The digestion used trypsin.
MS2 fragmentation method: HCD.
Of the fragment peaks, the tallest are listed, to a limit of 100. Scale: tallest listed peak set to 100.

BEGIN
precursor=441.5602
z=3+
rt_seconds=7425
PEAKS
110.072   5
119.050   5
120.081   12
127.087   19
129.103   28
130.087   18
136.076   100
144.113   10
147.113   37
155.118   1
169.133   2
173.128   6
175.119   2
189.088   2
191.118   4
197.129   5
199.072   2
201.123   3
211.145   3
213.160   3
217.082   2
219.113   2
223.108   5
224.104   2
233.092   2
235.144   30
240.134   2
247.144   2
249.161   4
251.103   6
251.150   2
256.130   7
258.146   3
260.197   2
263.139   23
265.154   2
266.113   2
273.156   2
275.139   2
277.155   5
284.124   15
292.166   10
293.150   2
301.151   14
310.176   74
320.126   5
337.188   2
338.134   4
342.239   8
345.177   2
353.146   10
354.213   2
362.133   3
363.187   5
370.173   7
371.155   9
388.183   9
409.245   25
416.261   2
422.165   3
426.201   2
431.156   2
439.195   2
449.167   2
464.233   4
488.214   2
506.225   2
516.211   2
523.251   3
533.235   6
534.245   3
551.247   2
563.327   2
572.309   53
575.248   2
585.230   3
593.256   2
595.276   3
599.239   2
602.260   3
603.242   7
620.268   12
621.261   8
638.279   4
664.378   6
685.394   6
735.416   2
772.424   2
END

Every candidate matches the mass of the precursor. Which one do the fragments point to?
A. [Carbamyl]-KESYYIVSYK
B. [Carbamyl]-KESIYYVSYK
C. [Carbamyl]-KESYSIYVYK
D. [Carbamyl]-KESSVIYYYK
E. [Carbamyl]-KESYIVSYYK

C

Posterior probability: 99%
Fragment assignments: imm Y at 136.08, y2 at 310.18, y4 at 572.31, y1 at 147.11, internal YV-CO at 235.14, y1-H2O at 129.10, y3 at 409.25, internal YV at 263.14, y1-NH3 at 130.09, b2-NH3 at 284.12, b2 at 301.15, b5-H2O at 620.27, a1 at 144.11, y2-H2O at 292.17, b3 at 388.18, b3-NH3 at 371.16, b3-H2O at 370.17, internal SY at 251.10, internal SI-CO at 173.13, y5 at 685.39, b4-H2O at 533.24, internal SY-CO at 223.11, internal SYS-H2O at 320.13, internal IY at 277.16, internal IY-CO at 249.16, internal SYS at 338.13, b5 at 638.28, internal SI at 201.12, a4 at 523.25, a2 at 273.16, internal YVY at 426.20, y2-NH3 at 293.15, internal SY-H2O at 233.09, internal ES at 217.08, b4 at 551.25, internal ES-CO at 189.09, internal ES-H2O at 199.07, y6 at 772.42